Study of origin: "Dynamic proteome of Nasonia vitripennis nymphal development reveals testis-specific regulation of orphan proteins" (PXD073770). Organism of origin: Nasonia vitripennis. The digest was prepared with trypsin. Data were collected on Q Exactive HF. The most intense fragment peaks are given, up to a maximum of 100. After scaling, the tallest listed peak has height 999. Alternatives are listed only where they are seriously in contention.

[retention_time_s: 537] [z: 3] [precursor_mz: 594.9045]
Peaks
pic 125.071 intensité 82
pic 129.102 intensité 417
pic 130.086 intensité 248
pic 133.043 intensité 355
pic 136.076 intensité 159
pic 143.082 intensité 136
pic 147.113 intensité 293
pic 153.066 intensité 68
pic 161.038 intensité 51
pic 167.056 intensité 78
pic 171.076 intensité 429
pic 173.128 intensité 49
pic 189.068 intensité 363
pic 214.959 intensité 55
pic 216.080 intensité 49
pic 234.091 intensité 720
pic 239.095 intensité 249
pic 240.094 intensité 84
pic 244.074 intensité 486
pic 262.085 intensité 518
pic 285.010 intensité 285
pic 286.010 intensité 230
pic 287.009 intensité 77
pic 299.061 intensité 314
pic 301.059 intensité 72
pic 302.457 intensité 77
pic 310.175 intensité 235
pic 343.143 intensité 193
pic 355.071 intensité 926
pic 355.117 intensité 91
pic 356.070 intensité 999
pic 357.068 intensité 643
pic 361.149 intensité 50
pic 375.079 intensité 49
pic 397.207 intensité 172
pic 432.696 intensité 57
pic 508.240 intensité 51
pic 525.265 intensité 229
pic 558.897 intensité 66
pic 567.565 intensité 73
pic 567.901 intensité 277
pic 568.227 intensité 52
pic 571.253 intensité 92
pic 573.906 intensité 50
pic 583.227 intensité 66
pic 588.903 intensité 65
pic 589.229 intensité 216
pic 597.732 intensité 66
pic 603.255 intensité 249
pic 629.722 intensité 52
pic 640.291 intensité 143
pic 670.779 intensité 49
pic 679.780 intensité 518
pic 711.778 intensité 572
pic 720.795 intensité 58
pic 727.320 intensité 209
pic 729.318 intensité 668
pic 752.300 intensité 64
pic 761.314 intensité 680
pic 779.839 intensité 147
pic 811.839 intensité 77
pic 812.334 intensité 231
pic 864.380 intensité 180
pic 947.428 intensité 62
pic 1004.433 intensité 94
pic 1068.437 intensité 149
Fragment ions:
ion	m/z
a2	234.09
y13(2+)	761.31
y13-CH4SO(2+)	729.32
y12(2+)	711.78
b2	262.09
y12-CH4SO(2+)	679.78
b2-H2O	244.07
y1-H2O	129.10
a1	133.04
y1	147.11
y10(2+)	603.26
y1-NH3	130.09
y2	310.18
y4	525.27
prec-NH3(3+)	589.23
y6	727.32
b3-H2O	343.14
y7	864.38
y3	397.21
Imm-Y	136.08
y9	1068.44
y14-CH4SO(2+)	779.84
y5	640.29
y10-CH4SO(2+)	571.25
internal GC(cam)H	355.12
y14(2+)	811.84
prec-H2O(3+)	588.90
y13-H2O(2+)	752.30
y7(2+)	432.70
b11(2+)	629.72
y4-NH3	508.24
b3	361.15
Suggested sequence: C(cam)TVGC(cam)HGM(ox)HSDQSYK
Match confidence: high
Other contenders: n/a
Calculated mass: 1781.6920 Da; Error: -0.2 ppm; Backbone bonds with an ion: 12 of 14; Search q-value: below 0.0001; Residues the ladder does not order: G4-C5, G7-M8